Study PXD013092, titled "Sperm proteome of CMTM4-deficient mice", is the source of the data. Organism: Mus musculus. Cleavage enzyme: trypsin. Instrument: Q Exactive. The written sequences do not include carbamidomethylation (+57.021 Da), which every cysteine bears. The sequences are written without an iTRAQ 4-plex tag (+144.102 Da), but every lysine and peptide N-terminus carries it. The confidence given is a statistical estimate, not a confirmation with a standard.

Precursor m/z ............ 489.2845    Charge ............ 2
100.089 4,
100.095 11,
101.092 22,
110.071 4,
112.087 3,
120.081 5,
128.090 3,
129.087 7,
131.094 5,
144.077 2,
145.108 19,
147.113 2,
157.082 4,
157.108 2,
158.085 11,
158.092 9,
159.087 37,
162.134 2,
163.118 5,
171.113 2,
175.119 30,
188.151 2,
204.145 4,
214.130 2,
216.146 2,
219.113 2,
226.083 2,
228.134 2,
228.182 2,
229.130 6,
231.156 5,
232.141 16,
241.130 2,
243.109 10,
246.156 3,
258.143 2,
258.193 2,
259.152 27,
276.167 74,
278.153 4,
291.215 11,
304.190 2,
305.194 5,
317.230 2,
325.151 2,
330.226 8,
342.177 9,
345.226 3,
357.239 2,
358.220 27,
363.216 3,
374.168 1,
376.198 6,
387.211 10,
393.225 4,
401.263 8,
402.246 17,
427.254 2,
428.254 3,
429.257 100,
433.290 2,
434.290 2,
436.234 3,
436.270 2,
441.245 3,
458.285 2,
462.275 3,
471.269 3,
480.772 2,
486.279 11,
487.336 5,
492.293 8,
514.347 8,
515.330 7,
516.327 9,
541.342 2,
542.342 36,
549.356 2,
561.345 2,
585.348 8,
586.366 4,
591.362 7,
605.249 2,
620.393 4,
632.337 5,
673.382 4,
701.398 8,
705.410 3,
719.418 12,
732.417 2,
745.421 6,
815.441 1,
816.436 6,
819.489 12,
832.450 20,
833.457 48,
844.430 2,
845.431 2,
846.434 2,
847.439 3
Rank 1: NQVVFAR
Conf.: 99%
Other contenders: none close
Molecular formula: C41[13C]3H72N13[15N]O11
Precursor error: -3.2 ppm
Cleavages seen: 6 of 6
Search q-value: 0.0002
Protein: Endoplasmic reticulum resident protein 44 (Erp44, Q9D1Q6)
Protein positions: 83-89
Order taken from the database: none
Peak labels: y1 175.119, b1 259.152, cleaved tag 145.108, y6 719.418, b3 486.279, b2 387.211, y1-NH3 158.092, y4 492.293, b4 585.348, y5 591.362, y3-NH3 376.198, y2-NH3 229.130, immonium F 120.081, a1 231.156, y3 393.225, y2 246.156, immonium R-NH3 112.087, b5 732.417, a3 458.285, p-NH3^2+ 480.772, y1-H2O 157.108